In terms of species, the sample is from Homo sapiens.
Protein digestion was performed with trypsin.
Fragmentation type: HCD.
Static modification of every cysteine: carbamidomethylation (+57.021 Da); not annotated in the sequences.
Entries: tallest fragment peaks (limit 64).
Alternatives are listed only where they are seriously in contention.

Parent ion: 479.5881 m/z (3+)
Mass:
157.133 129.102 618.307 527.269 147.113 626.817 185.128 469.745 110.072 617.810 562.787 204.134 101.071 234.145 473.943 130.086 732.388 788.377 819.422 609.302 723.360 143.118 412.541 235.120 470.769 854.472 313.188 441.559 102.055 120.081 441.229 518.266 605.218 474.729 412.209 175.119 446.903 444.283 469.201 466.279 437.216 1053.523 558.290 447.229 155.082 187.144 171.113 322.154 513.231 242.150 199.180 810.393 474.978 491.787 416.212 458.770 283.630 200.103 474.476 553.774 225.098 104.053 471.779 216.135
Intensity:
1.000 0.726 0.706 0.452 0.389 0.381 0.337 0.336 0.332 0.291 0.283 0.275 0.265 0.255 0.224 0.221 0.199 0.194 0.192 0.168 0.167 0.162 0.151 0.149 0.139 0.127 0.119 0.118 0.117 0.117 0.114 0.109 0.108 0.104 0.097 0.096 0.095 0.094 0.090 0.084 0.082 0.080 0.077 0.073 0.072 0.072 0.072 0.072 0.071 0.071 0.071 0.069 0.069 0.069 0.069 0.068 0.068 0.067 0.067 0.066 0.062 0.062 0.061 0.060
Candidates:
- ALQAPHSPSKTDGK, 0.99
Precursor error: +0.4 ppm; Backbone bonds with an ion: 7 of 13; Taxon: Homo sapiens; Observed mass: 1435.742 Da
Ions assigned: 147.113 (y1 +K), 204.134 (y2 +G), 732.388 (y7), 819.422 (y8 +S), 1053.523 (y10 +PH), 527.269 (y10²⁺), 562.787 (y11²⁺ +A), 626.817 (y12²⁺ +Q), 185.128 (b2 +AL), 313.188 (b3 +Q), 129.102 (y1-H2O), 130.086 (y1-NH3), 618.307 (y6-NH3), 518.266 (y10-H2O²⁺), 617.810 (y12-H2O²⁺), 157.133 (a2), 200.103 (QA internal), 216.135 (SK internal), 225.098 (HS internal), 235.120 (PH internal), 242.150 (LQ internal), 101.071 (imm(Q)), 110.072 (imm(H))